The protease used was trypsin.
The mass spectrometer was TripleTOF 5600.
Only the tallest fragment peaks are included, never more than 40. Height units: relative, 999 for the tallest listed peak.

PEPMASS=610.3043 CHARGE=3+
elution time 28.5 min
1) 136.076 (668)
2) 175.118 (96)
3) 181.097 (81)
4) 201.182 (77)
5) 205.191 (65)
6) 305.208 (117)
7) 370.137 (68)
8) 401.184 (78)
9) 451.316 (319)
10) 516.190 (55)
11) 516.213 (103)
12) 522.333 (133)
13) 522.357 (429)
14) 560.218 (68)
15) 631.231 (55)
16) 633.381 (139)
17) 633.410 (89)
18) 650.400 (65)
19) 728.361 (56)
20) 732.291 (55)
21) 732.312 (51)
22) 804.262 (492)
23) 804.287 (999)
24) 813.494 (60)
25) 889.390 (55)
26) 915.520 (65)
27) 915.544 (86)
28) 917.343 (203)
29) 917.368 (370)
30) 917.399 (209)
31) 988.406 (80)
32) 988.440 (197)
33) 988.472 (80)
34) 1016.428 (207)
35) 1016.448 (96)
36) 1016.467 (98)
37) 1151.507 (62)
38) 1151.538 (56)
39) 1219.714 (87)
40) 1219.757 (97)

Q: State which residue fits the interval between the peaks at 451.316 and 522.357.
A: Difference 71.041, in line with alanine (A) (residue mass 71.037).

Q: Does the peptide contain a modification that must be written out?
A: Yes, report acetylation on the N-terminus and an iTRAQ 8-plex tag on K12.

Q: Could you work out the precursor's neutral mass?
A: Neutral mass = 3 × (m/z − 1.00728) = 1827.891 Da.

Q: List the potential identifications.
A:
1) (ac)-MDDREDLVYQAK(itraq8)	99%

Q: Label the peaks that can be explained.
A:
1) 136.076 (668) Y immonium
2) 175.118 (96) none
3) 181.097 (81) none
4) 201.182 (77) none
5) 205.191 (65) none
6) 305.208 (117) none
7) 370.137 (68) none
8) 401.184 (78) none
9) 451.316 (319) y1
10) 516.190 (55) none
11) 516.213 (103) none
12) 522.333 (133) none
13) 522.357 (429) y2
14) 560.218 (68) b4
15) 631.231 (55) none
16) 633.381 (139) y3-NH3
17) 633.410 (89) none
18) 650.400 (65) none
19) 728.361 (56) none
20) 732.291 (55) none
21) 732.312 (51) none
22) 804.262 (492) none
23) 804.287 (999) b6
24) 813.494 (60) none
25) 889.390 (55) none
26) 915.520 (65) none
27) 915.544 (86) none
28) 917.343 (203) none
29) 917.368 (370) b7
30) 917.399 (209) none
31) 988.406 (80) none
32) 988.440 (197) a8
33) 988.472 (80) none
34) 1016.428 (207) b8
35) 1016.448 (96) none
36) 1016.467 (98) none
37) 1151.507 (62) none
38) 1151.538 (56) none
39) 1219.714 (87) none
40) 1219.757 (97) none